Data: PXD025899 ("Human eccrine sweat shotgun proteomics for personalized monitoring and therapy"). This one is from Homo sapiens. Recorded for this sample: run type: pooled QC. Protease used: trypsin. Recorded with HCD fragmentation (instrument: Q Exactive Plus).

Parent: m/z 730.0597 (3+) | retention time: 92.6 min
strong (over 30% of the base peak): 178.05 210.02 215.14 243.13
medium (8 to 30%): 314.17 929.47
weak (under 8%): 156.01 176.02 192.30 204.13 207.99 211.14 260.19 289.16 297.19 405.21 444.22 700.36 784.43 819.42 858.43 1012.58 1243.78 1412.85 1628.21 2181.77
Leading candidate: LEAVQYKTQVVAGTNYYIK, highly likely, 90%
Mods: none
Precursor error: -0.1 ppm
Matched intensity: 31%
Bond coverage: 6 of 18
From protein: Cystatin-A (CSTA, P01040)
Order taken from the database: L1-E2, V4-V11, G13-T14, N15-Y17, I18-K19
Fragment ions: 215.14 = a_2; 243.13 = b_2; 260.19 = y_2; 314.17 = b_3; 700.36 = y_5; 858.43 = y_7; 929.47 = y_8